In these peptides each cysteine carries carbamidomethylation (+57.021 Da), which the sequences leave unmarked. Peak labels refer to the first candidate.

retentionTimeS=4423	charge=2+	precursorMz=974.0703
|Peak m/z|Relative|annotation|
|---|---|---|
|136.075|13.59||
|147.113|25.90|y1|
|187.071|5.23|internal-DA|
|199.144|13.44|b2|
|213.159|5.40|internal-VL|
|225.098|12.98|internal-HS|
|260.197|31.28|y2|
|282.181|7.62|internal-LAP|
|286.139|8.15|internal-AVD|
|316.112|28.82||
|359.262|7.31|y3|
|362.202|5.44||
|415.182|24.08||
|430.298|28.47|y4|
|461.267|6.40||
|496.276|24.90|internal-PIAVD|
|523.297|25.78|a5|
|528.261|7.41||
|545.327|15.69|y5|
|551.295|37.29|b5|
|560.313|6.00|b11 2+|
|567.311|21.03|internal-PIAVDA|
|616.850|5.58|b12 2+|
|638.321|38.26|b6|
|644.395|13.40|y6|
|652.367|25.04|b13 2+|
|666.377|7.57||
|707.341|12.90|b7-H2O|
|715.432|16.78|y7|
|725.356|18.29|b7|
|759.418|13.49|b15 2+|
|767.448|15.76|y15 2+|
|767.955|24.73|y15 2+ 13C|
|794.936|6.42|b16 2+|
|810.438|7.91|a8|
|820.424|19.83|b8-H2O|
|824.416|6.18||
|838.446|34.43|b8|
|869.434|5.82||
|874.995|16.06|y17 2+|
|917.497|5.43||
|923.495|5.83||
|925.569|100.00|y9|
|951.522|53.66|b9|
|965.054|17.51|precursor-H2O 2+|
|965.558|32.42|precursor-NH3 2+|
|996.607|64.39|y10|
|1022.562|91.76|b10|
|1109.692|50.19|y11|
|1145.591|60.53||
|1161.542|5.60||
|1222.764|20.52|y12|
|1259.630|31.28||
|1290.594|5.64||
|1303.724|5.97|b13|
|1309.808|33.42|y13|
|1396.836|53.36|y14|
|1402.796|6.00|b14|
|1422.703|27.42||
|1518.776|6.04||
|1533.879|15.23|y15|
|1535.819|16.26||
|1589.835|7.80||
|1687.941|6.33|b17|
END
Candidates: {"VVSQHSSLLAPIAVDAVLK": 0.99}
PTMs: none
Monoisotopic mass: 1946.1201 Da
Precursor mass error: +3.1 ppm
Matched intensity: 80%
Bonds covered: 16 of 18
Protein match: T-complex protein 1 subunit delta (100118805, A0A7M7G3I7)
Precursor neutral mass: 1946.126 Da

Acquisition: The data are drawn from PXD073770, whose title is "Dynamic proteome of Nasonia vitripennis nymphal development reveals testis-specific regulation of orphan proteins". Sample species: Nasonia vitripennis. The digestion used trypsin. Mass spectrometer: Q Exactive HF.